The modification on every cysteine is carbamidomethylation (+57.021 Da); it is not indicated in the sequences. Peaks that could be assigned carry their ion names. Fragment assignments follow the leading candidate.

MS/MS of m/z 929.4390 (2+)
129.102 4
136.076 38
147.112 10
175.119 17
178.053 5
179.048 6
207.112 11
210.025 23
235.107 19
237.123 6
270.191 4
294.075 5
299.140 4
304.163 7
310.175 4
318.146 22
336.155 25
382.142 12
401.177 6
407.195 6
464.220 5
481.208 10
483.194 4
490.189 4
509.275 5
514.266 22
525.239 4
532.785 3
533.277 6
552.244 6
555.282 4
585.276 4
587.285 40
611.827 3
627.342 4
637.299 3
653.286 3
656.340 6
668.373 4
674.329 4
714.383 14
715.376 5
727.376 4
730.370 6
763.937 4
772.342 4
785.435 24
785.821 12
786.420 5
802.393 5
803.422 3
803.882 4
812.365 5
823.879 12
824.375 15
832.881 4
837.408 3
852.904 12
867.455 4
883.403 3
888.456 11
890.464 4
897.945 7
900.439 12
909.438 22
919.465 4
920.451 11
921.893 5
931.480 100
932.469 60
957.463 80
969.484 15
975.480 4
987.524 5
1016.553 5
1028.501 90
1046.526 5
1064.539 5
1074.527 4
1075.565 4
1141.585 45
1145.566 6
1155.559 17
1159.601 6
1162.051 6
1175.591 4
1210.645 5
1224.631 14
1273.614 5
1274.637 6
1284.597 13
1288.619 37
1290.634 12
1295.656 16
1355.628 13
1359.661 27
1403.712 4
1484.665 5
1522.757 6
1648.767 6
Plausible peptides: no confident match

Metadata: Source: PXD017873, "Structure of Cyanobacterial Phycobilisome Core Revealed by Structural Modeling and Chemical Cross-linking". The sample comes from Synechocystis sp. PCC 6803 substr. GT-S. The study aims to model the structure of the cyanobacterial phycobilisome core and its coupling to the photosystems. Isolated phycobilisome core preparations were cross-linked with an isotope-coded cross-linker, and the cross-links were identified by mass spectrometry. The cross-link restraints were combined with homology modeling. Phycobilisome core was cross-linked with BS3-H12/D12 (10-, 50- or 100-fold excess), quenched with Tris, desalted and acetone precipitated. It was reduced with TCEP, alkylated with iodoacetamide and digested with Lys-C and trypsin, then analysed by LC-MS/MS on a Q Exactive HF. Protease: trypsin. Instrument | Q Exactive HF.